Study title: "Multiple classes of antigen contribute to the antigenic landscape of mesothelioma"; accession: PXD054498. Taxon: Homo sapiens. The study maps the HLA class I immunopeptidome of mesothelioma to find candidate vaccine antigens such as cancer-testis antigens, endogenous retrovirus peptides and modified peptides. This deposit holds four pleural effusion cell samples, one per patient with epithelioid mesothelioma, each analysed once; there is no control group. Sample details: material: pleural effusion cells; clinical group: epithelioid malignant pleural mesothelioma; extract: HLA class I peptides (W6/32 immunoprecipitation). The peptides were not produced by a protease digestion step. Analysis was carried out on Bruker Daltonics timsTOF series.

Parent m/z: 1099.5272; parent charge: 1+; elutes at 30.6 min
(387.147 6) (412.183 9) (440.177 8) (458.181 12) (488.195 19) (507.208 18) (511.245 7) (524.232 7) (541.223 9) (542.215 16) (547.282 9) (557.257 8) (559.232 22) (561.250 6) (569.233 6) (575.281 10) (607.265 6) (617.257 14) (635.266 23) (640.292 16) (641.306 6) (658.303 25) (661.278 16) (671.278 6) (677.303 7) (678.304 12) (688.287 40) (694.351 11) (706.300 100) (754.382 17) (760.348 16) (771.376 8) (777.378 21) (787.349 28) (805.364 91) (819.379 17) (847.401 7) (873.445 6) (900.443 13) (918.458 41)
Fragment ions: b6 = 706.300 | b7 = 805.364 | b8 = 918.458 | b6-H2O = 688.287 | b7-H2O = 787.349 | b5 = 635.266 | a7 = 777.378 | int. TEEQ = 488.195 | b4 = 507.208 | b5-H2O = 617.257 | b8-H2O = 900.443 | a6 = 678.304 | int. EEQA = 458.181 | a5 = 607.265 | int. EEQ = 387.147
Candidates, best first:
1. FTEEQAVLY: confident, 99%
Theoretical neutral mass: 1098.5233 Da
Precursor mass error: -3.1 ppm
Share of listed intensity explained: 61%
From protein: Signal recognition particle subunit SRP68 (SRP68, Q9UHB9)
Species: Homo sapiens
Neutral mass: 1098.520 Da